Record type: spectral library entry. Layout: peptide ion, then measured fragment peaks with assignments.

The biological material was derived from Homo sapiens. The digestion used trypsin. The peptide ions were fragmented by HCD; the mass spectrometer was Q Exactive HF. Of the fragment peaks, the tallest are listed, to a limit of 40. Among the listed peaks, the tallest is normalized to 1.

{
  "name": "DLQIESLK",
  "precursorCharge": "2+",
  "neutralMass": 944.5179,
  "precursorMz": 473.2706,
  "mz_array": [70.066,72.082,74.061,84.045,84.082,86.097,88.040,101.072,102.056,110.072,120.082,129.103,130.087,136.077,143.119,147.113,171.077,173.129,175.120,183.113,191.085,197.130,201.124,215.140,219.081,229.119,235.120,243.135,332.165,347.233,350.208,419.256,467.779,476.275,543.323,571.402,589.358,613.370,700.410,717.419],
  "intensity_array": [0.31,0.40,0.07,0.09,0.16,1.00,0.06,0.14,0.08,0.09,0.21,0.41,0.06,0.08,0.15,0.13,0.06,0.05,0.16,0.06,0.06,0.06,0.60,0.07,0.08,0.11,0.05,0.05,0.06,0.07,0.06,0.09,0.12,0.08,0.06,0.06,0.12,0.20,0.14,0.10],
  "ann": ["","","","E-H2O immonium","K-NH3 immonium","L/I immonium","a1","Q immonium","E immonium","","","y1-H2O","y1-NH3","","","y1","","","","","","","a2","","","b2","","","","y3","y6-H2O²⁺","","","y4","","","y5","","","y6"]
}
Certainty: 99%

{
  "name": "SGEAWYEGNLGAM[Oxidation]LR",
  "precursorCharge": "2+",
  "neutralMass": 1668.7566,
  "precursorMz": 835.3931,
  "mz_array": [120.082,129.103,131.119,136.076,143.082,145.063,147.114,157.134,159.094,175.121,201.088,235.150,246.127,257.096,258.110,270.147,274.119,345.143,346.173,437.187,486.203,503.227,531.221,538.220,563.300,783.454,817.440,818.436,847.450,879.444,880.429,912.488,976.489,977.480,984.480,1075.564,1139.560,1140.537,1141.519,1325.646],
  "intensity_array": [0.31,0.27,0.53,0.66,0.46,0.21,0.22,0.19,0.42,0.25,0.28,0.20,0.17,0.22,0.28,0.18,1.00,0.49,0.23,0.29,0.22,0.25,0.28,0.17,0.43,0.42,0.17,0.17,0.57,0.32,0.22,0.54,0.65,0.32,0.24,0.67,0.76,0.47,0.17,0.19],
  "ann": ["","","","Y immonium","","b2","","","W immonium","y1","","","","","internal GEA","","","b4","","","","a5","b5","","y5","y8-CH4SO","","","y8","","","","y9","","","y10-CH4SO","y10","","","y11"]
}
Certainty: 99%

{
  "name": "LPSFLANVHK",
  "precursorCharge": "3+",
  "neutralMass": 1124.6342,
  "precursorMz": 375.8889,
  "mz_array": [84.082,86.097,87.056,110.072,120.082,129.104,130.086,136.077,147.114,157.098,157.134,167.083,175.120,183.149,185.093,185.130,201.126,207.114,235.110,266.162,272.173,284.173,314.151,318.189,322.192,332.161,338.195,383.239,417.254,445.247,497.288,506.787,565.325,568.321,636.357,681.407,682.400,828.468,915.500,916.522],
  "intensity_array": [0.10,1.00,0.04,0.14,0.15,0.06,0.04,0.05,0.09,0.08,0.05,0.04,0.09,0.04,0.10,0.03,0.03,0.12,0.05,0.06,0.07,0.13,0.07,0.03,0.04,0.08,0.05,0.04,0.04,0.06,0.06,0.04,0.07,0.14,0.07,0.10,0.04,0.05,0.06,0.03],
  "ann": ["K-NH3 immonium","L/I immonium","N immonium","H immonium","F immonium","y1-H2O","y1-NH3","","y1","internal PS-CO","internal LA-CO","internal PS-H2O","","a2","internal PS","internal LA","","internal SF-CO","internal SF","y2-H2O","","y2","internal PSF-H2O","","","internal PSF","y9³⁺","y3","a4","b4","y4","y9²⁺","","y5","","y6","","y7","y8",""]
}
Certainty: 99%

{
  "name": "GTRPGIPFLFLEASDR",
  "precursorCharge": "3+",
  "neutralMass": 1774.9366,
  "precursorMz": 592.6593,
  "mz_array": [129.103,133.063,136.076,143.118,147.113,175.120,187.144,199.181,213.088,215.140,217.134,219.175,233.167,245.129,261.159,284.127,326.195,340.201,355.070,402.199,448.216,470.272,499.317,515.286,554.349,559.262,577.260,582.337,583.331,690.344,798.461,801.420,826.466,827.458,837.412,911.548,939.545,950.499,1086.624,1087.593],
  "intensity_array": [0.21,0.27,0.23,0.19,0.17,0.54,0.33,0.20,0.16,0.21,0.24,0.20,0.29,0.30,0.16,0.20,0.17,0.23,0.34,0.34,0.63,0.18,0.19,0.16,0.27,0.16,1.00,0.42,0.21,0.67,0.27,0.17,0.67,0.31,0.83,0.30,0.55,0.16,0.34,0.20],
  "ann": ["","","","","","y1","","","","","internal PF-CO","","internal FL-CO","internal PF","internal FL","","","b7²⁺","","","y4","b9²⁺","","","","","y5","b6","","y6","a8","b15²⁺","b8","","y7","a9","b9","y8","b10",""]
}
Certainty: 99%

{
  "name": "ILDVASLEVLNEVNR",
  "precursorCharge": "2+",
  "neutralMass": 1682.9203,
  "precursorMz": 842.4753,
  "mz_array": [120.082,129.103,136.077,147.114,175.121,185.166,187.109,199.182,201.124,212.106,227.179,286.139,289.163,328.187,342.206,343.219,388.233,399.226,413.277,414.277,441.272,517.277,581.324,631.320,744.403,779.955,972.518,973.509,988.517,1008.570,1030.564,1054.483,1078.570,1085.593,1172.639,1173.613,1174.588,1243.674,1342.738,1457.766],
  "intensity_array": [0.39,0.27,0.22,0.18,0.33,0.18,0.16,0.57,0.17,0.17,0.37,0.21,0.18,0.20,0.97,0.16,0.14,0.25,0.18,0.52,0.14,0.17,0.15,0.50,0.54,0.14,0.85,0.41,0.16,0.14,0.18,0.19,0.16,0.45,1.00,0.60,0.19,0.82,0.17,0.39],
  "ann": ["","","","","y1","","","a2","internal SL","","b2","internal DVA","y2","internal LDV","b3","","y3","internal LDVA","a4","","b4","y4","","y5","y6","","y8","","","","","","","y9","y10","","","y11","y12","y13"]
}
Certainty: 99%